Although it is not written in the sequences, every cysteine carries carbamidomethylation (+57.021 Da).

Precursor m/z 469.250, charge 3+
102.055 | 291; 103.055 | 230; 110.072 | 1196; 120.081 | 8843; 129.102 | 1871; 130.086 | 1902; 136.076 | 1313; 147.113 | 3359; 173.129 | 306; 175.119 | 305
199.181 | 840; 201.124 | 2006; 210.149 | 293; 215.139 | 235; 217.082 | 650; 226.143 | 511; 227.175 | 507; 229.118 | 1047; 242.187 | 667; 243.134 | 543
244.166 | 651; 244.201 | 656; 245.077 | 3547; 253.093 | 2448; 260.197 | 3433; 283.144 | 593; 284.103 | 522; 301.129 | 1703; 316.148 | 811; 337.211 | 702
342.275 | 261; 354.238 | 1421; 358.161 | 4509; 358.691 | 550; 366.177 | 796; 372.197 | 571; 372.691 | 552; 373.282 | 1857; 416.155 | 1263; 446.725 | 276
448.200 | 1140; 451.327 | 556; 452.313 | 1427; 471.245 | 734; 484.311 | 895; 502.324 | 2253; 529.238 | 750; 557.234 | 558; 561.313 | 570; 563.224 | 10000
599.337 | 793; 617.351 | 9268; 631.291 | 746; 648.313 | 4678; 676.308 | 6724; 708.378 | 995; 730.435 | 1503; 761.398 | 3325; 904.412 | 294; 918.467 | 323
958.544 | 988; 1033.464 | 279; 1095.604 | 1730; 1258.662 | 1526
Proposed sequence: FYHDLIDELLK (low, 50%); alternatively FYHDLIDELIK (low, 50%)
These differ only by I and L, which have the same mass.
Fragment ions under the best match: 102.06 = immonium E, 110.07 = immonium H, 120.08 = immonium F, 129.10 = y1-18, 130.09 = y1-17, 136.08 = immonium Y, 147.11 = y1, 199.18 = internal LI-28, 201.12 = internal DL-28, 215.14 = internal EL-28, 217.08 = internal DE-28, 227.18 = internal LI, 229.12 = internal DL, 242.19 = y2-18, 243.13 = internal EL, 245.08 = internal DE, 253.09 = internal HD, 260.20 = y2, 283.14 = a2, 301.13 = internal YH, 358.16 = internal IDE, 366.18 = internal HDL, 373.28 = y3, 416.16 = internal YHD, 448.20 = b3, 471.25 = internal LIDE, 484.31 = y4-18, 502.32 = y4, 529.24 = internal YHDL, 563.22 = b4, 599.34 = y5-18, 617.35 = y5, 648.31 = a5, 676.31 = b5, 730.44 = y6, 904.41 = b7, 958.54 = y8, 1033.46 = b8, 1095.60 = y9, 1258.66 = y10

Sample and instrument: organism=Arabidopsis thaliana. The sample: strain: Col-0; material: root; treatment: biotin 150 µM, 1 h; extract: streptavidin pull-down of biotinylated proteins. Digested with trypsin. The experiment used Q Exactive HF as its mass spectrometer. Charge deconvolution was applied to those fragments whose charge was readable.